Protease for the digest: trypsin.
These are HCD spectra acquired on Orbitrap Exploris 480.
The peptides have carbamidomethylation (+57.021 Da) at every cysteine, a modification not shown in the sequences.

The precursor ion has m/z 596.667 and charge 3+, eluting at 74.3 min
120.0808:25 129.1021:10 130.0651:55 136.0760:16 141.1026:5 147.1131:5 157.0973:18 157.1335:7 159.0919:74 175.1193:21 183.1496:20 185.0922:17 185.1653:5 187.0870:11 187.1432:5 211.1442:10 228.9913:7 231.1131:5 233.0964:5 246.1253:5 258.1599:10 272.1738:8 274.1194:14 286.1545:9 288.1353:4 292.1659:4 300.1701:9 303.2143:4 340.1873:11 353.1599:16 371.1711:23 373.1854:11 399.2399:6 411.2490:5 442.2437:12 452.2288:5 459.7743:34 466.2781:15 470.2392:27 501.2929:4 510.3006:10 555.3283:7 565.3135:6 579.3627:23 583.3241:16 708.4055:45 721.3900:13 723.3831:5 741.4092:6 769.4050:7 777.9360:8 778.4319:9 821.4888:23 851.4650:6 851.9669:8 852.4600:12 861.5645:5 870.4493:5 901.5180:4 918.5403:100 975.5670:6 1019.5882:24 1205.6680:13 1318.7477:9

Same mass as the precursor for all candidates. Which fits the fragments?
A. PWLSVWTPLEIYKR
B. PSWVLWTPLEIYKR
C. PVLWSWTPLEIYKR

(B)
b and y ion matches: 15 for A, 19 for B and 15 for C.

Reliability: high
Interpreted peaks:
  175.1193 y1
  303.2143 y2
  466.2781 y3
  579.3627 y4
  708.4055 y5
  821.4888 y6
  411.2490 y6++
  918.5403 y7
  459.7743 y7++
  1019.5882 y8
  510.3006 y8++
  1205.6680 y9
  1318.7477 y10
  185.0922 b2
  371.1711 b3
  470.2392 b4
  583.3241 b5
  769.4050 b6
  870.4493 b7
  901.5180 y7-NH3
  501.2929 y8-H2O++
  353.1599 b3-H2O
  452.2288 b4-H2O
  565.3135 b5-H2O
  157.0973 a2
  442.2437 a4
  555.3283 a5
  741.4092 a6
  183.1496 PL-CO internal
  211.1442 PL internal
  246.1253 SW-CO internal
  258.1599 WV-CO internal
  272.1738 LW-CO internal
  274.1194 SW internal
  286.1545 WV internal
  288.1353 WT internal
  292.1659 YK internal
  300.1701 LW internal
  340.1873 PLE internal
  373.1854 SWV internal
  399.2399 WVL internal
  136.0760 immonium Y
  159.0919 immonium W